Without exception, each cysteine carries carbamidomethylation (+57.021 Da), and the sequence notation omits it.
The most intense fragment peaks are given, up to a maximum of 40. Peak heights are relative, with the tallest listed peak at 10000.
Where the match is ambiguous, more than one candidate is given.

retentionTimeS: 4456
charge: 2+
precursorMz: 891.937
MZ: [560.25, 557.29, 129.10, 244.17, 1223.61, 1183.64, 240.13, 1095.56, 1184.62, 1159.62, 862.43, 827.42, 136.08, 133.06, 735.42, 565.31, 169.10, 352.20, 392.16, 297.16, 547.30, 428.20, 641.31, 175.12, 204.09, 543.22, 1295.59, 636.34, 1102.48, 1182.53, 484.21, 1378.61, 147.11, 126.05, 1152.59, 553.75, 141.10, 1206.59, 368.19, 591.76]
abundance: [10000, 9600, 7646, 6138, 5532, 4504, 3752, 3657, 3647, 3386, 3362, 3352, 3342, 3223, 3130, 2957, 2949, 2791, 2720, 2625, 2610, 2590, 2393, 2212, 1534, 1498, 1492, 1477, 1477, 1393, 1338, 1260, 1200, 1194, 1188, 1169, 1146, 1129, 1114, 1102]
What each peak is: 133.06 is y1 +N, 392.16 is y4 +AGM, 560.25 is y6 +PA, 565.31 is b6, 636.34 is b7 +A, 735.42 is b8 +V, 1095.56 is b11 +M[Oxidation]NV, 1152.59 is b12 +G, 1223.61 is b13 +A, 543.22 is y6-NH3, 547.30 is b6-H2O, 1159.62 is b13-CH4SO, 1206.59 is b13-NH3, 240.13 is internal-APA, 297.16 is internal-GAPA, 352.20 is internal-LHT, 428.20 is internal-PAAGM
Best match: GGLHTVAVM[Oxidation]NVGAPAAGMN, 90%
Modifications: oxidation on M9 | Elemental formula: C74H123N23O24S2 | Share of listed intensity explained: 46% | Cleavages seen: 8 of 18 | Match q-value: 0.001 | Precursor neutral mass: 1781.859 Da | Cleavage: one end was not made by the enzyme

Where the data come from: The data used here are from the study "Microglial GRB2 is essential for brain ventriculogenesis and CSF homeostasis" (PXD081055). The sample was prepared from Mus musculus. The sample: material: whole brain; genotype: wild type (Grb2 fl/fl control). Digested with trypsin. Tandem mass spectra were obtained on Q Exactive Plus by means of HCD fragmentation.